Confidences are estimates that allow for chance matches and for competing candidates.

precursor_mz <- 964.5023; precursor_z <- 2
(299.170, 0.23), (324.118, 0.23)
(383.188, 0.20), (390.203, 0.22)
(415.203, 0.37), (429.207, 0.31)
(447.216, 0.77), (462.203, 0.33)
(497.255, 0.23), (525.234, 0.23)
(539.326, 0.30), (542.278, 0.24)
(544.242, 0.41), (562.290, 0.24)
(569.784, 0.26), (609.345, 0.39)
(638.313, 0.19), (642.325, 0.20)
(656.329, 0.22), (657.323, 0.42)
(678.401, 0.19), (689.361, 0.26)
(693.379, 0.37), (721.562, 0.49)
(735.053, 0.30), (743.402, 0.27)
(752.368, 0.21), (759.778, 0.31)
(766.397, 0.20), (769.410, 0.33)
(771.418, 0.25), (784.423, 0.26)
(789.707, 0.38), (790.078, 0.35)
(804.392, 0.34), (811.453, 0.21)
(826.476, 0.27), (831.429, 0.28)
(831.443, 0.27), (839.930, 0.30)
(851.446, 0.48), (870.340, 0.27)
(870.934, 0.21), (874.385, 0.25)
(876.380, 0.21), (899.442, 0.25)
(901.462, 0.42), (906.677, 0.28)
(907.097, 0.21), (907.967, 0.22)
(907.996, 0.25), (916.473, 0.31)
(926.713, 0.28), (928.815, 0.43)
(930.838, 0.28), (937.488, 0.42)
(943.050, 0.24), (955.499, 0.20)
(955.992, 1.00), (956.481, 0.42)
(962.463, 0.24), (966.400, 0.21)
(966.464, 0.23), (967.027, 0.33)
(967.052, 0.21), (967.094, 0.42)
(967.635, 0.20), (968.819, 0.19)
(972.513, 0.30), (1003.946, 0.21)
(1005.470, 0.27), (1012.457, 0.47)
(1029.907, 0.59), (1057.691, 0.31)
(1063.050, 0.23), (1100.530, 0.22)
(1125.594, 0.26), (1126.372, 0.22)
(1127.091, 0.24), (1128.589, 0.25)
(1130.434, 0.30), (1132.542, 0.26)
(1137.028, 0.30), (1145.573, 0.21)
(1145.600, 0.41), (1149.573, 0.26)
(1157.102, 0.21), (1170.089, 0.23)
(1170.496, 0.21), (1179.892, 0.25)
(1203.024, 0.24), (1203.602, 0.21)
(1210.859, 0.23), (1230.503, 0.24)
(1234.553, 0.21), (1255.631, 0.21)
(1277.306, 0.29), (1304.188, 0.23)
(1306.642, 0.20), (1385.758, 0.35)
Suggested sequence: NLADEIKDLIDQLGEGGK
ID confidence: near certain
Close rivals: none
Elemental formula: C82H138N22O31; Intensity explained: 19%; Bonds covered: 9 of 17; Neutral mass: 1926.990 Da; Residues the ladder does not order: N1-A3, D4-E5, D11-L13, E15-K18
Matched peaks: 299.17 b3; 390.20 y4; 429.21 y5-18; 447.22 y5; 525.23 b5-18; 638.31 b6-18; 656.33 b6; 693.38 y13^2; 766.40 b7-18; 784.42 b7; 899.44 b8; 916.47 y9; 955.50 parent-18^2; 955.99 parent-17^2; 1125.59 b10; 1255.63 y12-17; 1385.76 y13

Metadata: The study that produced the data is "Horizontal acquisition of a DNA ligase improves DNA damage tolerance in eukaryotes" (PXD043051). The sample was sourced from Adineta vaga. Experimental condition: material: whole animal soluble protein extract. Protease used: trypsin. Spectra from timsTOF Pro.